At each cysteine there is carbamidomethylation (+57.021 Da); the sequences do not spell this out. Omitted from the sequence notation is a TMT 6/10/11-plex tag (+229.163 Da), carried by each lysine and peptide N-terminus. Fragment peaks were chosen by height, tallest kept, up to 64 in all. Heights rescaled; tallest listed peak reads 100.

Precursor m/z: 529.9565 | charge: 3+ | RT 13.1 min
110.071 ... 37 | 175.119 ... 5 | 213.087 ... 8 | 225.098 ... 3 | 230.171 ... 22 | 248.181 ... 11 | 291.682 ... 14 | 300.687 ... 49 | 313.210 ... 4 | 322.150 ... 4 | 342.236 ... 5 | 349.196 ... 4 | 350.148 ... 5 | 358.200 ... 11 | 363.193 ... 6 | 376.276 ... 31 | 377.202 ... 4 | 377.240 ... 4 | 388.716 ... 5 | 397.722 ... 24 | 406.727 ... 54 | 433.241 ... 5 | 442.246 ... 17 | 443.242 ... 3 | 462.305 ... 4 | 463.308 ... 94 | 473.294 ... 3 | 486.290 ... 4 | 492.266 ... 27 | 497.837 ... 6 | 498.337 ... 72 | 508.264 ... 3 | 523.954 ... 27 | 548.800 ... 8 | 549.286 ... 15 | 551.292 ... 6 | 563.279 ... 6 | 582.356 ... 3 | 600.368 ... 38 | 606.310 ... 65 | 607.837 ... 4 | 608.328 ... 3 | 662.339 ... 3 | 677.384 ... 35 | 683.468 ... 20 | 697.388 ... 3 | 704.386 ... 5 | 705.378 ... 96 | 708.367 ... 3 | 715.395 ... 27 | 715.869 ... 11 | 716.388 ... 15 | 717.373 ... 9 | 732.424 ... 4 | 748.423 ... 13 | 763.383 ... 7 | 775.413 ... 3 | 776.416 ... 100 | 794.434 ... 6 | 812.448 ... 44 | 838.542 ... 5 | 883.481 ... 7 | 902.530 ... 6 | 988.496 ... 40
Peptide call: FN(deam)GGVAPDHSK, very high
Modified residues: deamidation on N2
Chemical formula: C65[13C]8H112N16[15N]2O21
Calculated mass: 1586.8459 Da
Error: +1.1 ppm
Intensity explained: 80%
Bond coverage: 10 of 10
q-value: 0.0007
From protein: Crossover junction endonuclease MUS81-like HHH domain-containing protein (CHLRE_09g388726v5, A0A2K3DDZ0)
Neutral mass: 1586.848 Da
Order not shown by the fragments: none
Interpreted peaks: imm. H = 110.071, internal PD = 213.087, internal HS = 225.098, cleaved tag = 230.171, y3-H2O^2 = 291.682, y3^2 = 300.687, y4-H2O^2 = 349.196, internal PDH = 350.148, y4^2 = 358.200, y1 = 376.276, b1 = 377.240, y5-H2O^2 = 397.722, y5^2 = 406.727, y6-H2O^2 = 433.241, y6^2 = 442.246, y2 = 463.308, b2 = 492.266, p-H2O^3 = 523.954, y9^2 = 548.800, b3 = 549.286, b9^2 = 563.279, y3-H2O = 582.356, y3 = 600.368, b4 = 606.310, a5 = 677.384, y4-H2O = 697.388, b5 = 705.378, y4 = 715.395, a6 = 748.423, b6 = 776.416, y5-H2O = 794.434, y5 = 812.448, y6 = 883.481, b8 = 988.496

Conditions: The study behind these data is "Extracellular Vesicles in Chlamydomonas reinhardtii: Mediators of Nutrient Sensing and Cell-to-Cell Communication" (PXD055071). This one is from Chlamydomonas reinhardtii. Conditions of this sample: material: extracellular vesicles from culture medium. The protease used was trypsin. Measured on Orbitrap Fusion (HCD).